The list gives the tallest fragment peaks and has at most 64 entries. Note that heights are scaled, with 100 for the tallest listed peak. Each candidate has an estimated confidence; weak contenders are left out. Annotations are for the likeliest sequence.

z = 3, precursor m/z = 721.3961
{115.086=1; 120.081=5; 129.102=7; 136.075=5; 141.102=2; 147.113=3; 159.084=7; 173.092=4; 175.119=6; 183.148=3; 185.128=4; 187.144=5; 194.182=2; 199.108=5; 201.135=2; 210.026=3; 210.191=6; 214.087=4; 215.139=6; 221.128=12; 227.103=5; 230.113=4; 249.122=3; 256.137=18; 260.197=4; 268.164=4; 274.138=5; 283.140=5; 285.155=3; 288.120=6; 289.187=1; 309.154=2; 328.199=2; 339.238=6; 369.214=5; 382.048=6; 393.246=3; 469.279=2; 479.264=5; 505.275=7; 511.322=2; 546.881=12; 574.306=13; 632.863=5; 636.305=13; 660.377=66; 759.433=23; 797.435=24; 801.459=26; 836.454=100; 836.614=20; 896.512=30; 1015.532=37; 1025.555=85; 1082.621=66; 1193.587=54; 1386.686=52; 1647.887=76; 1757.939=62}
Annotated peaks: 175.119: y1+ | 660.377: y5+ | 797.435: y6+ | 896.512: y7+ | 1025.555: y8+ | 1647.887: y14+ | 173.092: b2+ | 274.138: b3+ | 1757.939: y15-H2O+ | 369.214: b4-H2O+ | 268.164: int PAV | 285.155: int AVN | 120.081: immonium F
Hits:
#1 TATIQPAVNQIEVHPFLQR (prob. 90%)
PTMs: none
Calculated monoisotopic mass: 2161.1644 Da
Error: +1.0 ppm
Matched intensity: 39%
Cleavages seen: 8 of 18
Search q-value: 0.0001
Species: Chlamydomonas reinhardtii
Order not fixed by the main ion series: T1-A2, I4-Q5, P6-I11, P15-Q18

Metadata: The sample under study is from Chlamydomonas reinhardtii. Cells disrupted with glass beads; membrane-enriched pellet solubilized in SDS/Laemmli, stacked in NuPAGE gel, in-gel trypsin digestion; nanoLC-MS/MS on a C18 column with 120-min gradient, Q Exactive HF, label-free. Recorded for this sample: material: cells, membrane-enriched pellet; treatment: control (UV-B blocked); time: 16 h; medium: High Salt Medium. Proteins were digested with trypsin. MS used: Q Exactive HF.